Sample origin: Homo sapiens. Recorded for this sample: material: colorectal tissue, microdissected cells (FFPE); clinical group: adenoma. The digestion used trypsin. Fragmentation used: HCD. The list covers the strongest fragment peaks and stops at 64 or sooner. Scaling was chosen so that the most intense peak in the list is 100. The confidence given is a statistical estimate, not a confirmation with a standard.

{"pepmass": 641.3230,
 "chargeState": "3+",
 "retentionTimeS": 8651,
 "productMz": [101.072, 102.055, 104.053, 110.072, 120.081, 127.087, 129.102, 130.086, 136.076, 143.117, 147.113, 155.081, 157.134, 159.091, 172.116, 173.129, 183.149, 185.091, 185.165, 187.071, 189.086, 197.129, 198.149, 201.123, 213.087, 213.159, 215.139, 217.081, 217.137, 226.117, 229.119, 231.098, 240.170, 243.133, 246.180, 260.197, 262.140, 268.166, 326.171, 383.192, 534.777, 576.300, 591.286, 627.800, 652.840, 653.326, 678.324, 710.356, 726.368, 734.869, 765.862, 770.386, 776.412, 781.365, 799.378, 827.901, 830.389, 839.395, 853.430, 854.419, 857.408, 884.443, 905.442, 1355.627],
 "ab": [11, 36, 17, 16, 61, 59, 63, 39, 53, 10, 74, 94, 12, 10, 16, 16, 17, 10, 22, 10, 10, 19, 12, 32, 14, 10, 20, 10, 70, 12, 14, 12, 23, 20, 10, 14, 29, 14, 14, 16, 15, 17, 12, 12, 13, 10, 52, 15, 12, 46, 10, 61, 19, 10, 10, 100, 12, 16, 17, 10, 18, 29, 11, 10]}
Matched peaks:
147.113 y1
262.140 y2
678.324 y6
534.777 y9++
627.800 y11++
734.869 y13++
770.386 y14++
827.901 y15++
884.443 y16++
155.081 b2
268.166 b3
383.192 b4
854.419 b9
129.102 y1-H2O
130.086 y1-NH3
231.098 y4-NH3++
127.087 a2
240.170 a3
173.129 int(SL-CO)
187.071 int(DA)
189.086 int(SE-CO)
197.129 int(IT-H2O)
201.123 int(SL)
215.139 int(IT)
217.081 int(SE)
229.119 int(ID)
326.171 int(PID)
102.055 Imm-E
136.076 Imm-Y
Peptide: GPIDAITGEARYSLSEDK
Assignment confidence: 99%
Modifications: none
Formula: C82H132N22O31
Error: +2.2 ppm
Explained intensity: 63%
Neutral mass: 1920.947 Da
Order not shown by the fragments: G1-P2, I6-T7, G8-E9, A10-Y12, S13-E16